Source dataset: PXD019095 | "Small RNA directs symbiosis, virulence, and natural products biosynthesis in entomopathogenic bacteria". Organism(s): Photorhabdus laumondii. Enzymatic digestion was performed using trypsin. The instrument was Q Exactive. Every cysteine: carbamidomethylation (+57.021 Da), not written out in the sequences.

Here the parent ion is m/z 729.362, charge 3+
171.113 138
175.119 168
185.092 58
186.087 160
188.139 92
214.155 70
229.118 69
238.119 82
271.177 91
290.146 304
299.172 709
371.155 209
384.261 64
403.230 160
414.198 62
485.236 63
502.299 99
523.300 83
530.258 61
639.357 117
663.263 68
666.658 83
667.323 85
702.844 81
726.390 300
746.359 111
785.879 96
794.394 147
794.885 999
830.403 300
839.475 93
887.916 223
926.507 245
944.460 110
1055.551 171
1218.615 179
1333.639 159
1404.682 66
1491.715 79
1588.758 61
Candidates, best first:
* LGQIDAPSADYESISHVLN(deam)R: 99%
Formula: C94H148N26O34
Calculated mass: 2185.0651 Da
Intensity explained: 89%
Cleavages seen: 18 of 19
Protein match: Ferritin (ftnA, A0A6L9JW57)
Organism: Photorhabdus laumondii
Observed mass: 2185.064 Da
Order not shown by the fragments: L1-G2
Fragment assignments: y1 = 175.119 | y2 = 290.146 | y3 = 403.230 | y4 = 502.299 | y5 = 639.357 | y6 = 726.390 | y7 = 839.475 | y8 = 926.507 | y9 = 1055.551 | y10 = 1218.615 | y11 = 1333.639 | y11(2+) = 667.323 | y12 = 1404.682 | y12(2+) = 702.844 | y13 = 1491.715 | y13(2+) = 746.359 | y14 = 1588.758 | y14(2+) = 794.885 | y15(2+) = 830.403 | y16(2+) = 887.916 | y17(2+) = 944.460 | b2 = 171.113 | b3 = 299.172 | y14-18(2+) = 785.879 | a3 = 271.177 | int PS = 185.092 | int GQ = 186.087 | int ID = 229.118 | int DAPS = 371.155 | int GQID = 414.198 | int PSADYE = 663.263